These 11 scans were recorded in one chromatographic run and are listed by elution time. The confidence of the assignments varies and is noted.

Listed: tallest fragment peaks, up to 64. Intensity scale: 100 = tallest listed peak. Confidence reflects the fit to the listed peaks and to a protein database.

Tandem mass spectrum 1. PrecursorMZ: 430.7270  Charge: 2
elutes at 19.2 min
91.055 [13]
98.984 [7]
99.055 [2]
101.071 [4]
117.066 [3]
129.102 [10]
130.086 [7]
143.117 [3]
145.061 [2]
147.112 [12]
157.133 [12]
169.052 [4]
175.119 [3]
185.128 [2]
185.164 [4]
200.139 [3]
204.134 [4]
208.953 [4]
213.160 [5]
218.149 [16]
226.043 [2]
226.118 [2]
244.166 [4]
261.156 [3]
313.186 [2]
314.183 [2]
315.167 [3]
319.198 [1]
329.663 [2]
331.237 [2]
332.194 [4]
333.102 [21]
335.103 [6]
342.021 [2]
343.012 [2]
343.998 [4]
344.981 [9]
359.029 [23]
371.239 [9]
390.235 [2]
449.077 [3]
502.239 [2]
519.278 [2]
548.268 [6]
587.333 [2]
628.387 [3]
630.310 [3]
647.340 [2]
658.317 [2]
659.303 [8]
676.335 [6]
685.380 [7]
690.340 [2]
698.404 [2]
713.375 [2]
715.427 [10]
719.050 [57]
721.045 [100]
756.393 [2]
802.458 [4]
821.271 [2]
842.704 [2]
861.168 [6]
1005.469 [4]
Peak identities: immonium Q (101.071), y1-H2O (129.102), y1-NH3 (130.086), y1 (147.112), a2 (157.133), b2 (185.128), y2 (204.134), b3 (313.186), y3-H2O (314.183), y3-NH3 (315.167), y6-H2O²⁺ (329.663), y3 (332.194), y5 (548.268), y6-H2O (658.317), y6-NH3 (659.303), y6 (676.335)
Candidates:
1) ALQSEQGK: favoured
Measured neutral mass: 859.439 Da

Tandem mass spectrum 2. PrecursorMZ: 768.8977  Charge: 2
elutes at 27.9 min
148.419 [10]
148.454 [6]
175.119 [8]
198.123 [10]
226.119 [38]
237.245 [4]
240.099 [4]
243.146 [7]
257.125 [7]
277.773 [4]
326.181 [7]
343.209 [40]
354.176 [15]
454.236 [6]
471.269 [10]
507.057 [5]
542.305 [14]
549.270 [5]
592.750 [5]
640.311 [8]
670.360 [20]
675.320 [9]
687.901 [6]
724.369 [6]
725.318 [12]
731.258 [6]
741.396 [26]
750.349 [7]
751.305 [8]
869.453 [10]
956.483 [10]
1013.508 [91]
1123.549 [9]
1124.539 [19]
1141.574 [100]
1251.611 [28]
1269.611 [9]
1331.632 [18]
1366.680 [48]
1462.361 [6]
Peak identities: no ion series assigned
Candidates: none found
Measured neutral mass: 1535.781 Da

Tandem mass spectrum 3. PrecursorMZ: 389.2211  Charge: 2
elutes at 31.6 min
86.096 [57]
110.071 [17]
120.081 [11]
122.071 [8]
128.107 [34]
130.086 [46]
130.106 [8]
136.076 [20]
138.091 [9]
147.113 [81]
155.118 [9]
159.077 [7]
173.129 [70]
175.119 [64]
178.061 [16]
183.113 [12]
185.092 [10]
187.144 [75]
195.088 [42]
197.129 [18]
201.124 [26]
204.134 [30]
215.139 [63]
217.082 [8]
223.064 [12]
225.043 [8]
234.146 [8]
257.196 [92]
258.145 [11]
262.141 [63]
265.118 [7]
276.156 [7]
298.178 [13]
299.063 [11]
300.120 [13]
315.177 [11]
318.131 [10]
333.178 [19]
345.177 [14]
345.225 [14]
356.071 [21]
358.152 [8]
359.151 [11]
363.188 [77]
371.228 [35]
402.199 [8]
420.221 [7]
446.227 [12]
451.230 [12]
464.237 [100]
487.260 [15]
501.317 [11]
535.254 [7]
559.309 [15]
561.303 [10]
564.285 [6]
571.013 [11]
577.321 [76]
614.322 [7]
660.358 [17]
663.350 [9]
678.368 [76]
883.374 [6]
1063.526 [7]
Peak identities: immonium L/I (86.096), y1-NH3 (130.086), y1 (147.113), a2 (173.129), b2-H2O (183.113), internal TL-CO (187.144), internal TL-H2O (197.129), b2 (201.124), internal TL (215.139), internal TD (217.082), y2 (262.141), internal TTD-H2O (300.120), internal TTD (318.131), y3-H2O (345.177), y3 (363.188), y4-H2O (446.227), y4 (464.237), y5-H2O (559.309), y5 (577.321), y6-H2O (660.358), y6 (678.368)
Candidates:
1) VTLTTDK: secure
Modified residues: none | Bond coverage: 6 of 6 | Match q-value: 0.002 | Measured neutral mass: 776.428 Da

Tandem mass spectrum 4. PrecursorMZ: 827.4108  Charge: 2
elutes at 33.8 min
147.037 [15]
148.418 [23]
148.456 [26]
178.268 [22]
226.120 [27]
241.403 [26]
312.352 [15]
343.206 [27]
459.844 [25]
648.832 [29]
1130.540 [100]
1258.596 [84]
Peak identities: no ion series assigned
Candidates: no reliable match
Measured neutral mass: 1652.807 Da

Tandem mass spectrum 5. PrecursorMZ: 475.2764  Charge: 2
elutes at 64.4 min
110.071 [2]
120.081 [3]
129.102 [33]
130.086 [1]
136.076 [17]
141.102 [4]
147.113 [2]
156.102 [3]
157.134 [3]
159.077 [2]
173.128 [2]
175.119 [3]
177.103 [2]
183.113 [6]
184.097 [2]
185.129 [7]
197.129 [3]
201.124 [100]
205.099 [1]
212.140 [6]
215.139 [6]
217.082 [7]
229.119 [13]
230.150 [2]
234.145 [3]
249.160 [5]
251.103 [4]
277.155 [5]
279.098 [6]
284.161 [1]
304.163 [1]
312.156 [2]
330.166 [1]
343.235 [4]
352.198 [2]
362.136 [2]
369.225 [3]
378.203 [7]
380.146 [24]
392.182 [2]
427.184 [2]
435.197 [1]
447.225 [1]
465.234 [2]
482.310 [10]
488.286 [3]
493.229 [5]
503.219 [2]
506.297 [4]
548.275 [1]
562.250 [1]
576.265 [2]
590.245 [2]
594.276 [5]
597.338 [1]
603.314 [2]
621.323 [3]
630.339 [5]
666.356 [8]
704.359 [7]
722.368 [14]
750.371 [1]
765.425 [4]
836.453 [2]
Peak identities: no ion series assigned
Candidates: unknown
Measured neutral mass: 948.538 Da

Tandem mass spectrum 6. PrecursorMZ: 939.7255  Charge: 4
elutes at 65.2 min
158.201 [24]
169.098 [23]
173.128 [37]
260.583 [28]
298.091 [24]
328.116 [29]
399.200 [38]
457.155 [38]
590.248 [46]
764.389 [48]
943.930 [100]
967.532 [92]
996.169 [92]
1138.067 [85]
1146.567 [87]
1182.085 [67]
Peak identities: no ion series assigned
Candidates: no reliable match
Measured neutral mass: 3754.873 Da

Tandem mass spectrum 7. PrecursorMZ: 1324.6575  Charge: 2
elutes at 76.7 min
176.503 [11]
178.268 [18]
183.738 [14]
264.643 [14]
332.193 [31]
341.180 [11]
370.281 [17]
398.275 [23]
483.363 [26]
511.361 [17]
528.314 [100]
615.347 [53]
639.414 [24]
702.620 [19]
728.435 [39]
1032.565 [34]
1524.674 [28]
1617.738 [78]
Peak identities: no ion series assigned
Candidates: unassigned
Measured neutral mass: 2647.300 Da

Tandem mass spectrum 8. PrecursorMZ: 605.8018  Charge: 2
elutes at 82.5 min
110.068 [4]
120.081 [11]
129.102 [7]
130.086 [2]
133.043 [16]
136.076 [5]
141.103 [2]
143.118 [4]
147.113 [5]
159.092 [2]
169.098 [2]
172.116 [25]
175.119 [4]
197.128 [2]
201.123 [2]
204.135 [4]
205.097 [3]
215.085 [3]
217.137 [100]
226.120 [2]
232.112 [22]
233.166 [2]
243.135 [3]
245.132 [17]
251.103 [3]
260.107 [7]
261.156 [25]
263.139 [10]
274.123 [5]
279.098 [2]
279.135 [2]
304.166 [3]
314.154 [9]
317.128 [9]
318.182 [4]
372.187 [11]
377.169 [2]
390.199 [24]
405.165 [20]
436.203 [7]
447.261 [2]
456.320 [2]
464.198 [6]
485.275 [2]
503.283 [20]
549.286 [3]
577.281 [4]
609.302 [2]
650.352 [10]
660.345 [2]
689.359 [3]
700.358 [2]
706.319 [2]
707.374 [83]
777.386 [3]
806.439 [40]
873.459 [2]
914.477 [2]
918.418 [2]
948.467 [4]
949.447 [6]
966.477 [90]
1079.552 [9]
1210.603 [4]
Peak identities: no ion series assigned
Candidates: no peptide assigned
Measured neutral mass: 1209.589 Da

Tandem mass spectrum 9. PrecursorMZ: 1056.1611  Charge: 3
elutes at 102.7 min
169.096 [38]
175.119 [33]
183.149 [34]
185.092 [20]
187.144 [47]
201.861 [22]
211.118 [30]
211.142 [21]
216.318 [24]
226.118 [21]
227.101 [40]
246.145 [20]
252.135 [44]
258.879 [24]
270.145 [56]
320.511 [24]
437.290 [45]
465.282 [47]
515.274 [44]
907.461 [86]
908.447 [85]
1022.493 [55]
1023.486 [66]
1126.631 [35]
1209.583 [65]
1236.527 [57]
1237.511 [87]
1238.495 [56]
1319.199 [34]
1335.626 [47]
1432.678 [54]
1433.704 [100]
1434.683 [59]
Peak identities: no ion series assigned
Candidates: unknown
Measured neutral mass: 3165.461 Da

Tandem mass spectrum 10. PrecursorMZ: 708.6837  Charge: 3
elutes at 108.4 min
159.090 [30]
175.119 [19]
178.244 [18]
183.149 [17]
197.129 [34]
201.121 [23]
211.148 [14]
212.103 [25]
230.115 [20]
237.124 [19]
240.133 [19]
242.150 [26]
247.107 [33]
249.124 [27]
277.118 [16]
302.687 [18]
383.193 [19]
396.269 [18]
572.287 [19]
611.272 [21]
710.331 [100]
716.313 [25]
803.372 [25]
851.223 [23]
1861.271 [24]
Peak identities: no ion series assigned
Candidates: no peptide assigned
Measured neutral mass: 2123.029 Da

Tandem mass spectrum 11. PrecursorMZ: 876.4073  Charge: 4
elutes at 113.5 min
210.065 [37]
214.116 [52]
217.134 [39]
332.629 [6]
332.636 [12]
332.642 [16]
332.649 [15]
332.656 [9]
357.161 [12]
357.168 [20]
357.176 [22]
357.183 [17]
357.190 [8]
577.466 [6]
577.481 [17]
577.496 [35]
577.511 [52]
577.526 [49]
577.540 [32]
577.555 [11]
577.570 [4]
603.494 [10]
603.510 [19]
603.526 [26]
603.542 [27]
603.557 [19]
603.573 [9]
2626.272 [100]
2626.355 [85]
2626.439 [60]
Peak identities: no ion series assigned
Candidates: no reliable match
Measured neutral mass: 3501.600 Da

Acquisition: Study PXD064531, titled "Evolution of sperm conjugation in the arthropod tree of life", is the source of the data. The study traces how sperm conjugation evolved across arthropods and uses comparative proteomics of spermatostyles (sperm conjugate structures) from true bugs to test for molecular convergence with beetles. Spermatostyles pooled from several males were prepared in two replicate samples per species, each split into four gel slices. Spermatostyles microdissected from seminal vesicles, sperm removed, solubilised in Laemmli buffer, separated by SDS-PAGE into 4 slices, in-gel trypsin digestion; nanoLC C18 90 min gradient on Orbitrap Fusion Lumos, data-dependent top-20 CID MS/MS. Experimental condition: organism: Cuerna striata; material: spermatostyles (pooled from several males); extract: SDS-PAGE gel slice, in-gel tryptic digest; fraction: gel slice 3. Proteolysis was carried out with trypsin. Source instrument: Orbitrap Fusion Lumos.